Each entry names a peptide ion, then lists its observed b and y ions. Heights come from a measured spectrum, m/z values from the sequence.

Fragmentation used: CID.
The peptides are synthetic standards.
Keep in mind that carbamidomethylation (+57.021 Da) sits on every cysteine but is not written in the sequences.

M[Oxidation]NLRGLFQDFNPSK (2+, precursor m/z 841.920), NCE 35
mass=262.086;height=3 (b(2))
mass=331.198;height=56 (y(3))
mass=375.170;height=3 (b(3))
mass=445.241;height=13 (y(4))
mass=488.755;height=2 (b(8)++)
mass=531.271;height=8 (b(4))
mass=546.269;height=6 (b(9)++)
mass=576.788;height=2 (y(10)++)
mass=588.292;height=3 (b(5))
mass=592.309;height=100 (y(5))
mass=619.803;height=3 (b(10)++)
mass=654.838;height=4 (y(11)++)
mass=676.824;height=5 (b(11)++)
mass=701.376;height=14 (b(6))
mass=707.336;height=44 (y(6))
mass=711.380;height=12 (y(12)++)
mass=725.351;height=7 (b(12)++)
mass=768.402;height=8 (y(13)++)
mass=835.394;height=4 (y(7))
mass=848.445;height=6 (b(7))
mass=976.503;height=16 (b(8))
mass=982.463;height=10 (y(8))
mass=1091.530;height=91 (b(9))
mass=1095.547;height=2 (y(9))
mass=1152.568;height=11 (y(10))
mass=1238.599;height=20 (b(10))
mass=1308.670;height=2 (y(11))
mass=1352.642;height=70 (b(11))
mass=1536.726;height=4 (b(13))

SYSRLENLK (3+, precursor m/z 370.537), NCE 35
mass=147.113;height=1 (y(1))
mass=251.103;height=8 (b(2))
mass=252.145;height=1 (y(4)++)
mass=338.135;height=3 (b(3))
mass=425.706;height=2 (b(7)++)
mass=430.253;height=100 (y(7)++)
mass=503.282;height=14 (y(4))
mass=511.785;height=7 (y(8)++)

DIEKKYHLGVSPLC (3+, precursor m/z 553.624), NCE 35
mass=179.048;height=30 (y(1))
mass=389.185;height=6 (y(3))
mass=476.217;height=4 (y(4))
mass=592.327;height=4 (b(10)++)
mass=635.843;height=15 (b(11)++)
mass=684.370;height=6 (b(12)++)
mass=740.912;height=100 (b(13)++)

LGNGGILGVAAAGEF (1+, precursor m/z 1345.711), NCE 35
mass=494.225;height=4 (y(5))
mass=512.283;height=1 (b(6))
mass=565.262;height=5 (y(6))
mass=625.367;height=3 (b(7))
mass=664.330;height=8 (y(7))
mass=682.388;height=5 (b(8))
mass=721.352;height=23 (y(8))
mass=781.457;height=20 (b(9))
mass=834.436;height=50 (y(9))
mass=852.494;height=20 (b(10))
mass=923.531;height=33 (b(11))
mass=947.520;height=2 (y(10))
mass=994.568;height=58 (b(12))
mass=1004.541;height=3 (y(11))
mass=1051.589;height=20 (b(13))
mass=1061.563;height=5 (y(12))
mass=1175.605;height=5 (y(13))
mass=1180.632;height=100 (b(14))
mass=1232.627;height=2 (y(14))

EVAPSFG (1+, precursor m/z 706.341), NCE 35
mass=223.108;height=2 (y(2))
mass=310.140;height=1 (y(3))
mass=407.193;height=100 (y(4))
mass=478.230;height=20 (y(5))
mass=484.240;height=3 (b(5))
mass=631.309;height=27 (b(6))